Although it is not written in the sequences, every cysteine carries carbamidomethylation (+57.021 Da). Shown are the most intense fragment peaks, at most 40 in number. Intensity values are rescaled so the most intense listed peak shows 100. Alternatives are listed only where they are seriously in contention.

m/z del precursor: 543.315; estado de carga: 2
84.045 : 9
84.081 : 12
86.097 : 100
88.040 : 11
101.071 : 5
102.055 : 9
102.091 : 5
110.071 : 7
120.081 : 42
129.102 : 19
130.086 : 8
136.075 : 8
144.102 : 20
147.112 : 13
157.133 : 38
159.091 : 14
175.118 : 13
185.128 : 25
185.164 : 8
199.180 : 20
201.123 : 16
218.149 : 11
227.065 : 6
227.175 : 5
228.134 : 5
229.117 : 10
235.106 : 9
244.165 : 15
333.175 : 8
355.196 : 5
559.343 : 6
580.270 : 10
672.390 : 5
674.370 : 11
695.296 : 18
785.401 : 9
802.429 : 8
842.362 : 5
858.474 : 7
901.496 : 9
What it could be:
#1 ALVQDLLDAK, 99%
Chemical formula: C48H84N12O16
Monoisotopic mass: 1084.6128 Da
Intensity explained: 64%
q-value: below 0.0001
Observed mass: 1084.615 Da
Order not fixed by the main ion series: A1-L2
Fragment matches:
ion	m/z
imm. L/I	86.097
a2	157.133
b2	185.128
int. LL-CO	199.180
y1-H2O	129.102
y2-NH3	201.123
y1	147.112
imm. K-NH3	84.081
y6	674.370
imm. D	88.040
y2	218.149
int. DL	229.117
imm. Q-NH3	84.045
y7-NH3	785.401
y8	901.496
y7	802.429
y1-NH3	130.086
y3	333.175
y5	559.343
imm. Q	101.071
int. VQ	228.134
int. LL	227.175

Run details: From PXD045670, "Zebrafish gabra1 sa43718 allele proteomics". Origin (species): Danio rerio. Sample conditions: material: whole brain homogenate. Protease for the digest: trypsin. Which instrument? Q Exactive.